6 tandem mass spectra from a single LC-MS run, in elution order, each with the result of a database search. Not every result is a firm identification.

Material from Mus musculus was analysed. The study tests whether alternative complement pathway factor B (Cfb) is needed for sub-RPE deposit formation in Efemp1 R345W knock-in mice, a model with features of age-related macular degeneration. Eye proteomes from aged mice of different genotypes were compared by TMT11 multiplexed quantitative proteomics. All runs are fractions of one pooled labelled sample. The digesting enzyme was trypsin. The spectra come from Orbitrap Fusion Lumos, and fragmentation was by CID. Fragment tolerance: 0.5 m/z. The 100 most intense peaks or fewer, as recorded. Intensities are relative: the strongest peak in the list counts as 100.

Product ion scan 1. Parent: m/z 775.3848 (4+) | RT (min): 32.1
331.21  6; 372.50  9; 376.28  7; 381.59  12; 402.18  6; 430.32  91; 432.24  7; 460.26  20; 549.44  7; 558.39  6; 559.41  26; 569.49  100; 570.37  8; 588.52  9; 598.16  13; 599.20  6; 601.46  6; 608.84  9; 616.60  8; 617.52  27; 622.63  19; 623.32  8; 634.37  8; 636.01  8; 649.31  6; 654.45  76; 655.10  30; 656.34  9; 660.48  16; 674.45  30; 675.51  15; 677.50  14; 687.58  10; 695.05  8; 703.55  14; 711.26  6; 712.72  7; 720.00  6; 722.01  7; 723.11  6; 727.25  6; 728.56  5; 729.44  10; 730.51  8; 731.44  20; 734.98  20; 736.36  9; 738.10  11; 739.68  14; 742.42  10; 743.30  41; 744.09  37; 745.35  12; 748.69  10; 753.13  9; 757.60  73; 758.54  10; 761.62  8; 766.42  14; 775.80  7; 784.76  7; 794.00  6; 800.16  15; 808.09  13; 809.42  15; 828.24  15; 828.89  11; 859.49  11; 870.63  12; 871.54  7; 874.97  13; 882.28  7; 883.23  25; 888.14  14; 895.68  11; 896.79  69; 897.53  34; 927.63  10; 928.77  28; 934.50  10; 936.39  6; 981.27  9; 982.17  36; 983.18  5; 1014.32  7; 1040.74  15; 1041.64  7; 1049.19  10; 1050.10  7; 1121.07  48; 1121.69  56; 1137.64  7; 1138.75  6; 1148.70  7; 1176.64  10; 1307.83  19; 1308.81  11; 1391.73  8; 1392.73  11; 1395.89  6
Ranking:
- (+229.16)-GDRGENGSP(+15.99)GAP(+15.99)GAP(+15.99)GHP(+15.99)GPP(+15.99)GPVGPSGK(+229.16): favoured, 65%
Precursor neutral mass: 3097.510 Da
Peaks accounted for:
| m/z | ion |
|---|---|
| 376.28 | y1 |
| 402.18 | b2 |
| 558.39 | b3 |
| 569.49 | y10^2 |
| 617.52 | y4 |
| 622.63 | b11^2 |
| 654.45 | y12^2 |
| 674.45 | y5 |
| 675.51 | y5 M+1 |
| 743.30 | b14^2 |
| 808.09 | y15^2 |
| 809.42 | b24^3 |
| 828.24 | b16^2 or b25^3 |
| 870.63 | y7 |
| 871.54 | y7 M+1 |
| 896.79 | b17^2 |
| 897.53 | b7-H2O |
| 927.63 | y8 |
| 928.77 | y18^2 |
| 1040.74 | y9 |
| 1041.64 | y9 M+1 |
| 1049.19 | y21^2 |
| 1121.07 | y23^2 |
| 1137.64 | y10 |
| 1138.75 | y10 M+1 |
| 1176.64 | y11-H2O |
| 1307.83 | y12 |
| 1308.81 | y12 M+1 |

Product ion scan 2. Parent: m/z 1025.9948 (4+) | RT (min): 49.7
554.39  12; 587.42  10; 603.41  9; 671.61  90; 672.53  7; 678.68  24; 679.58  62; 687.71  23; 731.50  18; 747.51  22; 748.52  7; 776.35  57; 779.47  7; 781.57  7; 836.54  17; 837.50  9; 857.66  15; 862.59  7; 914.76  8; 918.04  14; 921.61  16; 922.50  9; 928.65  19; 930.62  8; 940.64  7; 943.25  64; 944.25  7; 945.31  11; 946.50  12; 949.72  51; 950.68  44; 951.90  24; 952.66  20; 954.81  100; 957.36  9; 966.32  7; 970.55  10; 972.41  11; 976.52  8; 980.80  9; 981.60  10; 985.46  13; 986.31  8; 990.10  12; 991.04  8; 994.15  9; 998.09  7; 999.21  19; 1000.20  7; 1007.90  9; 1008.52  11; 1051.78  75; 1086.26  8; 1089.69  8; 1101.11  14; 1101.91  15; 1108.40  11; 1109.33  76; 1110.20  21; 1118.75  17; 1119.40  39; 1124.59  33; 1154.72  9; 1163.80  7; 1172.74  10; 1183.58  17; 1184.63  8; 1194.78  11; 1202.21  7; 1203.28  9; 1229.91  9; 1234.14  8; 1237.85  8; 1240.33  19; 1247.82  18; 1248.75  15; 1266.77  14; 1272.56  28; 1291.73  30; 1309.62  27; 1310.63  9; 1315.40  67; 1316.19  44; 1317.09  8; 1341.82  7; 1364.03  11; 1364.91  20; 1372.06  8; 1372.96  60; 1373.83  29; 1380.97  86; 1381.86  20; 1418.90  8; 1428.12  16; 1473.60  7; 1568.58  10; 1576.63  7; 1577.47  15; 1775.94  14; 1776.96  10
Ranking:
- (+229.16)-GPP(+15.99)GPQGLP(+15.99)GQP(+15.99)GTAGEP(+15.99)GRDGNPGSDGQPGRDGSP(+15.99)GGK(+229.16): outside chance, 30%
- (+229.16)-GPP(+15.99)GPQGLP(+15.99)GQP(+15.99)GTAGEPGRDGNP(+15.99)GSDGQPGRDGSP(+15.99)GGK(+229.16): outside chance, 20%
- (+229.16)-GPP(+15.99)GPQGLP(+15.99)GQP(+15.99)GTAGEP(+15.99)GRDGNPGSDGQP(+15.99)GRDGSPGGK(+229.16): outside chance, 5%
Precursor neutral mass: 4099.950 Da
Peaks accounted for under the best match:
| m/z | ion |
|---|---|
| 554.39 | b4 |
| 603.41 | y4 |
| 679.58 | y12^2 |
| 747.51 | y6 |
| 748.52 | y6 M+1 |
| 776.35 | y22^3 |
| 779.47 | b6 |
| 836.54 | b7 |
| 837.50 | b7 M+1 |
| 857.66 | y16^2 |
| 862.59 | y7 |
| 921.61 | a8 |
| 943.25 | y18^2 |
| 949.72 | b8 |
| 1051.78 | b20^2 or y31^3 |
| 1109.33 | b21^2 |
| 1154.72 | y10-H2O or y22-H2O^2 |
| 1163.80 | y22^2 |
| 1172.74 | y10 |
| 1183.58 | y35^3 |
| 1194.78 | b23^2 |
| 1240.33 | y37^3 |
| 1247.82 | b11 |
| 1248.75 | b11 M+1 |
| 1272.56 | y38^3 |
| 1315.40 | b26^2 |
| 1372.96 | b27^2 |
| 1428.12 | y28^2 |
| 1576.63 | y31^2 |
| 1775.94 | b17 |
| 1776.96 | b17 M+1 |

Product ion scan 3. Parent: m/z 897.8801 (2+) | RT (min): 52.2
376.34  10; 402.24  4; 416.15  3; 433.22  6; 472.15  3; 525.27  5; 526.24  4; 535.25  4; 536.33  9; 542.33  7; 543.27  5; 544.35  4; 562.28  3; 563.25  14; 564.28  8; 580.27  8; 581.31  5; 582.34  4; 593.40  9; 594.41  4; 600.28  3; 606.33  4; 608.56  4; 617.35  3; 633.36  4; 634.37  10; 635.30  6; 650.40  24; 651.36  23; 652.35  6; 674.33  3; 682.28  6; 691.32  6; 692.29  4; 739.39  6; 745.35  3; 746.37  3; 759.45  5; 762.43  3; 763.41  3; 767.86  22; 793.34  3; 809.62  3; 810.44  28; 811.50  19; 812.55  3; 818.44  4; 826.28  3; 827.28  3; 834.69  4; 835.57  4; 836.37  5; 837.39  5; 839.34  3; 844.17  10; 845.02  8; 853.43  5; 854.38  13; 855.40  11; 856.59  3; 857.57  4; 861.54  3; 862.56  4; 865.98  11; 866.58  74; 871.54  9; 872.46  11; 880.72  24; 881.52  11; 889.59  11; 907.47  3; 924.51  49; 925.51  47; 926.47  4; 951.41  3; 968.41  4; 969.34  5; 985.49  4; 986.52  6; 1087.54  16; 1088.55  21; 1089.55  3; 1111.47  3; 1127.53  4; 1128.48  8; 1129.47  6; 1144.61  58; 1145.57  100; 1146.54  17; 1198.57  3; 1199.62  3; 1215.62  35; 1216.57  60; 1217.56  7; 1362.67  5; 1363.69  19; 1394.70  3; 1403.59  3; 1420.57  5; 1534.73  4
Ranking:
- C(+57.02)TGNFAGYNC(+57.02)GGC(+57.02)K(+229.16): secure, 99%
Error: -1.7 ppm | Precursor neutral mass: 1793.746 Da | Order not shown by the fragments: C1-N4
Peaks accounted for:
| m/z | ion |
|---|---|
| 376.34 | y1 |
| 416.15 | b4-NH3 |
| 433.22 | b4 |
| 536.33 | y2 |
| 562.28 | b5-H2O |
| 563.25 | b5-NH3 |
| 580.27 | b5 |
| 593.40 | y3 |
| 594.41 | y3 M+1 |
| 634.37 | b6-NH3 |
| 650.40 | y4 |
| 651.36 | b6 |
| 652.35 | b6 M+1 |
| 691.32 | b7-NH3 |
| 810.44 | y5 |
| 853.43 | b8-H2O |
| 854.38 | b8-NH3 |
| 871.54 | b8 |
| 907.47 | y6-NH3 |
| 924.51 | y6 |
| 968.41 | b9-NH3 |
| 985.49 | b9 |
| 1087.54 | y7 |
| 1128.48 | b10-NH3 |
| 1129.47 | b10-NH3 M+1 |
| 1144.61 | y8 |
| 1145.57 | b10 |
| 1146.54 | b10 M+1 |
| 1198.57 | y9-NH3 |
| 1215.62 | y9 |
| 1362.67 | y10 |

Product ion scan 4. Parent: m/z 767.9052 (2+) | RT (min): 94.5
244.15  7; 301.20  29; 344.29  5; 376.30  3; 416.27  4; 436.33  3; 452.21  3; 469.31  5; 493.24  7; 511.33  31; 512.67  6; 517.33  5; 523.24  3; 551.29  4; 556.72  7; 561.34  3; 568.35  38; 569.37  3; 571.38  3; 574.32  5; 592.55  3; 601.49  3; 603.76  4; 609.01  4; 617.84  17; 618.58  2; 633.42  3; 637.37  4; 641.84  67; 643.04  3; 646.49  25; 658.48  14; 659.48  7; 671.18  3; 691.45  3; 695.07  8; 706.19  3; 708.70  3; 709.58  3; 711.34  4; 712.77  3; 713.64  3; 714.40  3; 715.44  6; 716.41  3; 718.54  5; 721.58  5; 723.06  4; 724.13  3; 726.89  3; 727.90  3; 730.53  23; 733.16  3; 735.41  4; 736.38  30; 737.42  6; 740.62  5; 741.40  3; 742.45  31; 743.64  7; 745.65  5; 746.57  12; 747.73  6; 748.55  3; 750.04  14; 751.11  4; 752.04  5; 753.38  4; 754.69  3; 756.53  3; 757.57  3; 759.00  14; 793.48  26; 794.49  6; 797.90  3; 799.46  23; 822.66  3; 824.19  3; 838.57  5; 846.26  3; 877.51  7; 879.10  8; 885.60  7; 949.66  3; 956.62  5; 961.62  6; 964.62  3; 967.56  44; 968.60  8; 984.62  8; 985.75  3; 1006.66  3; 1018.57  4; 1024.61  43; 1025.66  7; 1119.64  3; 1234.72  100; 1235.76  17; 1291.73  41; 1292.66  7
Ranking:
- (+229.16)-GETGPAGPAGPIGPAG: secure, 99%
Error: -2.1 ppm | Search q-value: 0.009 | Precursor neutral mass: 1533.796 Da | Order not shown by the fragments: G1-E2, P5-A6, P8-A9, P11-I12, P14-G16
Peaks accounted for:
| m/z | ion |
|---|---|
| 244.15 | y3 |
| 301.20 | y4 |
| 416.27 | b2 |
| 511.33 | y6 |
| 517.33 | b3 |
| 568.35 | y7 |
| 569.37 | y7 M+1 |
| 574.32 | b4 |
| 714.40 | a6 |
| 736.38 | y9 |
| 737.42 | y9 M+1 |
| 742.45 | b6 |
| 743.64 | b6 M+1 |
| 759.00 | p-H2O^2 |
| 793.48 | y10 |
| 794.49 | y10 M+1 |
| 799.46 | b7 |
| 961.62 | y12 |
| 967.56 | b9 |
| 968.60 | b9 M+1 |
| 1006.66 | b10-H2O |
| 1018.57 | y13 |
| 1024.61 | b10 |
| 1025.66 | b10 M+1 |
| 1119.64 | y14 |
| 1234.72 | b12 |
| 1235.76 | b12 M+1 |
| 1291.73 | b13 |
| 1292.66 | b13 M+1 |

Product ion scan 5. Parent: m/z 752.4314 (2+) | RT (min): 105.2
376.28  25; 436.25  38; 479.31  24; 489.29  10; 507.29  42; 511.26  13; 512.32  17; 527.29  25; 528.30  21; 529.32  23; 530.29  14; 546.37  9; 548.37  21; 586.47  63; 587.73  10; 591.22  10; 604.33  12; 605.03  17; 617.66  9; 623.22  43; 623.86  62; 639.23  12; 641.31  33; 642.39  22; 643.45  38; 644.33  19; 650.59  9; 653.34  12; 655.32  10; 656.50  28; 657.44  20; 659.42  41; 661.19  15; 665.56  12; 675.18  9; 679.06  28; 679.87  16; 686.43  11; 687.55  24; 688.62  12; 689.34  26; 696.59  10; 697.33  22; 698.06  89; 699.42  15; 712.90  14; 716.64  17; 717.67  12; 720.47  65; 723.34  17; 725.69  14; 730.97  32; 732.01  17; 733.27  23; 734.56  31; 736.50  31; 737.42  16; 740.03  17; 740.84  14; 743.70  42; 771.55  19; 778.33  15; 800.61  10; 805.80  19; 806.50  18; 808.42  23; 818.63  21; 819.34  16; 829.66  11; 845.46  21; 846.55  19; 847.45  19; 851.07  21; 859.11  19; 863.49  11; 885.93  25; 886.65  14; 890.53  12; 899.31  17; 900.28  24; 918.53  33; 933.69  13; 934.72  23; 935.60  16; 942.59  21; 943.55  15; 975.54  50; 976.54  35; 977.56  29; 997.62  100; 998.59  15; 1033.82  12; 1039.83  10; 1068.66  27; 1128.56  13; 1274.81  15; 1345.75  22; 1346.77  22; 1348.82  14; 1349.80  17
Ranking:
- (+229.16)-QGLYGPP(+15.99)GP(+15.99)K(+229.16): outside chance, 35%
Precursor neutral mass: 1502.848 Da
Peaks accounted for:
| m/z | ion |
|---|---|
| 376.28 | y1 |
| 489.29 | y2 |
| 511.26 | b3-NH3 |
| 546.37 | y3 |
| 641.31 | y4-H2O |
| 659.42 | y4 |
| 743.70 | p-H2O^2 |
| 845.46 | b6 |
| 976.54 | y7 |
| 997.62 | b8-H2O |
| 998.59 | b8-H2O M+1 |
| 1128.56 | b9 |

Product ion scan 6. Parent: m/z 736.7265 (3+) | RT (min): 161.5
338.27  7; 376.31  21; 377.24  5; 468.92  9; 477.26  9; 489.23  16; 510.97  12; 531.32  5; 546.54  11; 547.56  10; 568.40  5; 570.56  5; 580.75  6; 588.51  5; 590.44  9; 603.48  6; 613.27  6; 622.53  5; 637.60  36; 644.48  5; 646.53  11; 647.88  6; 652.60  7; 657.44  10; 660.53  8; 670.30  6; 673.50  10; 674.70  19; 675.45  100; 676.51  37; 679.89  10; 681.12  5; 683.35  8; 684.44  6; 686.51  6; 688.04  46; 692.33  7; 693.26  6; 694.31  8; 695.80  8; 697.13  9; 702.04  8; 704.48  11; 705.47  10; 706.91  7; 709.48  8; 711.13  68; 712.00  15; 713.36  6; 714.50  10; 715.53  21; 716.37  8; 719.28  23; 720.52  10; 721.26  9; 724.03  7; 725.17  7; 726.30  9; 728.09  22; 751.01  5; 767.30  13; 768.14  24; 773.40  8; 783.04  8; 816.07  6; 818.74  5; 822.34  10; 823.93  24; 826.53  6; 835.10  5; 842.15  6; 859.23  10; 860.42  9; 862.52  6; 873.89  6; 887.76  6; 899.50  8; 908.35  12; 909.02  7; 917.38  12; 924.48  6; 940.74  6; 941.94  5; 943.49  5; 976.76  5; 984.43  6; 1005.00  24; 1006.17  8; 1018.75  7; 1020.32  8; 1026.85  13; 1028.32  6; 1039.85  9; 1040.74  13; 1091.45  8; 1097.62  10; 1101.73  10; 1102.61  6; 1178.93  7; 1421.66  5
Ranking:
- (+229.16)-AEPM(+15.99)QW(+31.99)ASLELPTTK(+229.16): uncertain, 60%
- (+229.16)-AEP(+15.99)MQW(+31.99)ASLELPTTK(+229.16): outside chance, 25%
Precursor neutral mass: 2207.158 Da
Peaks accounted for under the best match:
| m/z | ion |
|---|---|
| 376.31 | y1 |
| 377.24 | y1 M+1 |
| 477.26 | y2 |
| 546.54 | b7^2 |
| 637.60 | b9-H2O^2 |
| 646.53 | b9^2 |
| 675.45 | y4 |
| 676.51 | y4 M+1 |
| 711.13 | b10^2 |
| 768.14 | y11^2 |
| 816.07 | b12^2 |
| 899.50 | y6-H2O |
| 917.38 | y6 or b14^2 |
| 1020.32 | b6 |
| 1091.45 | b7 |